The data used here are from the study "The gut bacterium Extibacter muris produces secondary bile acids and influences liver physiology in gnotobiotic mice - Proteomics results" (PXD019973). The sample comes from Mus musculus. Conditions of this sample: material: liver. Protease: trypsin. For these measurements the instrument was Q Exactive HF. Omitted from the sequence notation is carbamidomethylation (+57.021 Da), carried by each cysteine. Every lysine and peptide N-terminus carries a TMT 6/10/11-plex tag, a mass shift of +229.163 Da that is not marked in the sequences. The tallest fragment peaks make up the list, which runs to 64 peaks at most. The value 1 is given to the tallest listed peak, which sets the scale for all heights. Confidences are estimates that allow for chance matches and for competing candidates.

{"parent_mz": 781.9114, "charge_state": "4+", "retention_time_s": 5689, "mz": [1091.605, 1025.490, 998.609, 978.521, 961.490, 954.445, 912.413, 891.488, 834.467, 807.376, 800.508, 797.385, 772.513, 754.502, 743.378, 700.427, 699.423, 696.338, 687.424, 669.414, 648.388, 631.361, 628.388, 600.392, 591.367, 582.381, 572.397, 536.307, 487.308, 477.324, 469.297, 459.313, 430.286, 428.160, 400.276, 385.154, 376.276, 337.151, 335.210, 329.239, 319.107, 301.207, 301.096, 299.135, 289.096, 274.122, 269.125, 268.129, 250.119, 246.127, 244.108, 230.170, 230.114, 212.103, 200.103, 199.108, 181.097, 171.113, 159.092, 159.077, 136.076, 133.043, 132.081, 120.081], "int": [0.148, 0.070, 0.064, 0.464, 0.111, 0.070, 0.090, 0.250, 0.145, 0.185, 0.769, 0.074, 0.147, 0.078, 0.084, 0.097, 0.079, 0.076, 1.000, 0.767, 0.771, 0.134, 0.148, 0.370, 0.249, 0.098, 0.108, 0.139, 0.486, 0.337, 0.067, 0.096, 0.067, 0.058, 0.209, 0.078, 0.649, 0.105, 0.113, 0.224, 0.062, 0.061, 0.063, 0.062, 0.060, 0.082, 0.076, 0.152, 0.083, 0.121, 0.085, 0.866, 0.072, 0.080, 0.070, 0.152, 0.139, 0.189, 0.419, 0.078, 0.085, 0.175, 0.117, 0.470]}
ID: VASISLPTSCASAGTQCLISGWGNTK (high, 99%)
Mods: only the fixed ones; Mass error: +2.1 ppm; Intensity explained: 79%; Protein match: Serine protease 1 (PRSS1, P00760); Species: Bos taurus; Neutral mass: 3123.616 Da
Annotation: 133.043 (Imm-C(cam)), 159.077 (internal AS), 159.092 (Imm-W), 171.113 (internal PT-CO), 181.097 (internal PT-H2O), 199.108 (internal PT), 212.103 (internal TQ-H2O), 230.114 (internal TQ), 230.170 (cleaved tag), 244.108 (internal GW), 246.127 (internal CL-CO), 274.122 (internal CL), 289.096 (internal QC), 301.096 (internal SCA-H2O), 319.107 (internal SCA), 329.239 (b(1)+), 376.276 (y(1)+), 400.276 (b(2)+), 459.313 (a(3)+), 469.297 (b(3)-H2O+), 477.324 (y(2)+), 487.308 (b(3)+), 572.397 (a(4)+), 582.381 (b(4)-H2O+), 591.367 (y(3)+), 600.392 (b(4)+), 631.361 (y(4)-NH3+), 648.388 (y(4)+), 669.414 (b(5)-H2O+), 687.424 (b(5)+), 772.513 (a(6)+), 800.508 (b(6)+), 834.467 (y(5)+), 891.488 (y(6)+), 961.490 (y(7)-NH3+), 978.521 (y(7)+), 998.609 (b(8)+), 1091.605 (y(8)+)